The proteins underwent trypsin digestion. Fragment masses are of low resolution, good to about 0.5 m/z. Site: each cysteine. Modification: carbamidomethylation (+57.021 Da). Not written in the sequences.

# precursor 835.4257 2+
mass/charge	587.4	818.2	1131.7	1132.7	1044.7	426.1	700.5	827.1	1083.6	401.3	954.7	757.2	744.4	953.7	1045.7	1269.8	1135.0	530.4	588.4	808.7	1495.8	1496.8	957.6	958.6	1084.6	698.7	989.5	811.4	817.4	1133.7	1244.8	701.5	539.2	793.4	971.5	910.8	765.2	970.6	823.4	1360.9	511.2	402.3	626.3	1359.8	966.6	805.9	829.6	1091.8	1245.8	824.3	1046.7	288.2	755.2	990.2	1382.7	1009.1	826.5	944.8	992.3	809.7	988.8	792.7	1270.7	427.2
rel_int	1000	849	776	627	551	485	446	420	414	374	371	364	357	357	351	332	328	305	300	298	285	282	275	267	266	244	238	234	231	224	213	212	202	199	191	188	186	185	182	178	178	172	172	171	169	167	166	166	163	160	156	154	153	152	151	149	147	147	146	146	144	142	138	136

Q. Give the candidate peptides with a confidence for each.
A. FYDLSSQELGELIR
Confidence: confident
Close rivals: none close

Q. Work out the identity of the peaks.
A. y5 at 587.4 | y10 at 1131.7 | y10 iso1 at 1132.7 | y9 at 1044.7 | b3 at 426.1 | y6 at 700.5 | b9 at 1083.6 | y3 at 401.3 | y9 iso1 at 1045.7 | b11 at 1269.8 | y4 at 530.4 | y5 iso1 at 588.4 | b13 at 1495.8 | b13 iso1 at 1496.8 | y8 at 957.6 | b9 iso1 at 1084.6 | y11 at 1244.8 | y6 iso1 at 701.5 | b4 at 539.2 | b8 at 970.6 | b7-18 at 823.4 | y12 iso1 at 1360.9 | a4 at 511.2 | b5 at 626.3 | y12 at 1359.8 | y7 at 829.6 | y11 iso1 at 1245.8 | y2 at 288.2 | b12 at 1382.7 | p-18(2+) at 826.5 | b11 iso1 at 1270.7 | b3 iso1 at 427.2